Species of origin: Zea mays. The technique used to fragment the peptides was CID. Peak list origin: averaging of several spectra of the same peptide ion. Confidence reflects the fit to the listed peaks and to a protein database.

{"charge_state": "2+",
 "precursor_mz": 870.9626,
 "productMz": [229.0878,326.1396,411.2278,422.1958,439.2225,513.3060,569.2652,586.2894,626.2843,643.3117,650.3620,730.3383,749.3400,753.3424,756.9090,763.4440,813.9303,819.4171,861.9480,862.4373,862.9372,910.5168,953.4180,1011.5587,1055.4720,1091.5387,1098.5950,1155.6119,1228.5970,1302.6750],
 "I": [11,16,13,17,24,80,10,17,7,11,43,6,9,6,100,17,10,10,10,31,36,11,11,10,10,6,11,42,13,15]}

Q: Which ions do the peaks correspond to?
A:
b2 229.0878
b3 326.1396
a4 411.2278
b4-17 422.1958
b4 439.2225
y4 513.3060
b5-17 569.2652
b5 586.2894
b6-17 626.2843
b6 643.3117
y5 650.3620
b7 730.3383
y13^2 756.9090
y6 763.4440
y14^2 813.9303
parent-18^2 861.9480
parent-17^2 862.4373
parent-17^2+i 862.9372
y7 910.5168
y8 1011.5587
b10 1091.5387
y9 1098.5950
y10 1155.6119
b11 1228.5970
y11 1302.6750

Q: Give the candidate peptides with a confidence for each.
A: NNPLFGSTFLHPLQR (confidence 99%)

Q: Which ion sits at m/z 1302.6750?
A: m/z 1302.6750 is labelled y11, which refers to the last 11 residues (FGSTFLHPLQR), charge 1+.

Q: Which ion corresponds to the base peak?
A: At m/z 756.9090 the ion is y13^2, which denotes the last 13 residues (PLFGSTFLHPLQR), charge 2+.